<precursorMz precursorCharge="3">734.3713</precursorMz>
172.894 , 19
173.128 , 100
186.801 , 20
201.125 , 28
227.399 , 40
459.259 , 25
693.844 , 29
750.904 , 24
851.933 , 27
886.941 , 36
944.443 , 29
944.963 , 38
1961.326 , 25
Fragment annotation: 459.259 y5, 693.844 y13++, 886.941 y17++, 944.443 y18++, 201.125 b2, 173.128 a2
Peptide call: SIIDASDIDEAEDRVIAGPSK
Estimated probability: 0.90
Elemental formula: C92H153N25O37
Explained intensity: 56%
Backbone bonds with an ion: 5 of 20
From protein: ATP-dependent zinc metalloprotease FtsH (ftsH, O69076)
Protein's organism: Streptococcus pneumoniae
Neutral mass: 2200.092 Da

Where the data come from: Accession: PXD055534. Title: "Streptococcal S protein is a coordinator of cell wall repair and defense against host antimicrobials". Species: Streptococcus pneumoniae D39. The sample: strain: D39; material: cell lysate; medium: C+Y medium; time: exponential phase (OD600 0.2); extract: GFP-Trap pull-down. Proteins were cut into peptides with trypsin. Acquisition was done on Orbitrap Exploris 480.